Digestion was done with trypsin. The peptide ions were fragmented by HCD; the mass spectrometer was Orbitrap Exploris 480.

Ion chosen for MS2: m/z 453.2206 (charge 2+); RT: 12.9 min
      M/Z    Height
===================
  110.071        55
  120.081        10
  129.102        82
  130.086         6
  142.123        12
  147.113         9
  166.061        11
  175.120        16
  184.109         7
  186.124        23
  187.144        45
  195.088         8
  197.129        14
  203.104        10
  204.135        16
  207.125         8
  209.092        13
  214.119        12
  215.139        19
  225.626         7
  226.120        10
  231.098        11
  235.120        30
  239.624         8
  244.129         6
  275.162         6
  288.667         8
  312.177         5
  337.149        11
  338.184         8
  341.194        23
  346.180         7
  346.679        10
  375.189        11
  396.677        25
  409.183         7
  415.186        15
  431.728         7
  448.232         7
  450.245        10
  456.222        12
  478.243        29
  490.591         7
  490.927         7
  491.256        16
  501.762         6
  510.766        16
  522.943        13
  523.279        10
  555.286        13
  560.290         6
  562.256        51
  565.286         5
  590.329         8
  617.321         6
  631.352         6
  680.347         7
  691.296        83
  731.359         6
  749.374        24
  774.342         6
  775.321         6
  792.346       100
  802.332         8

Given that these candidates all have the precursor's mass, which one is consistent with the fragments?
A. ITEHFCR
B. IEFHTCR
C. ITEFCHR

Answer: C

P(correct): 99%
Fragment annotation:
m/z 792.346: y6
m/z 691.296: y5
m/z 110.071: H immonium
m/z 562.256: y4
m/z 187.144: a2
m/z 396.677: y6(2+)
m/z 215.139: b2
m/z 491.256: b4
m/z 175.120: y1
m/z 415.186: y3
m/z 197.129: b2-18
m/z 337.149: y5-18(2+)
m/z 231.098: int TE
m/z 203.104: int TE-28
m/z 120.081: F immonium
m/z 775.321: y6-17
m/z 774.342: y6-18
m/z 312.177: y2